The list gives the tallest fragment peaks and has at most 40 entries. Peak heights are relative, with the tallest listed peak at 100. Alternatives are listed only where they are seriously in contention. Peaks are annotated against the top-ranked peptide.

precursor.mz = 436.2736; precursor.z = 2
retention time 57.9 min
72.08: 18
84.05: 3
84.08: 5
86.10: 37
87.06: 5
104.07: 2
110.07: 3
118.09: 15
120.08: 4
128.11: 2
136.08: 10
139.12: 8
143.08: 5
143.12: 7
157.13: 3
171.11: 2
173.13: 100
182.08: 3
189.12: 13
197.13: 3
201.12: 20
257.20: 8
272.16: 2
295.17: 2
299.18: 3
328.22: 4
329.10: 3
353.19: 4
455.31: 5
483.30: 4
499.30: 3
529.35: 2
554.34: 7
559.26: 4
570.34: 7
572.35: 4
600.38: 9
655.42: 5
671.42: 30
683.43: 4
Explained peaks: y(1) +V = 118.09 | y(2) +A = 189.12 | y(5) +RAI = 529.35 | y(6) +A = 600.38 | y(7) +A = 671.42 | b(2) +SL = 201.12 | b(3) +A = 272.16 | b(5) +AR = 499.30 | b(6) +A = 570.34 | b(7) +I = 683.43 | y(2)-H2O = 171.11 | a(2) = 173.13 | a(7) = 655.42 | int. AA = 143.08 | int. AAR = 299.18 | immonium V = 72.08 | immonium L/I = 86.10
Interpretation: SLAARAIAV (prob. 99%)
Modified residues: none
Mass error: +4.5 ppm
Share of listed intensity explained: 73%
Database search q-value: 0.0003
Protein match: AT-rich interactive domain-containing protein 1A (ARID1A, O14497)
Species: Homo sapiens
Observed mass: 870.533 Da
Order not fixed by the main ion series: S1-L2

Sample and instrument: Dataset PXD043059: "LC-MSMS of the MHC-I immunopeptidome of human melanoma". Sample organism: Homo sapiens. Sample details: extract: MHC class I immunoprecipitated peptides. Peptides analyzed as is, no protease digest. For these measurements the instrument was orbitrap.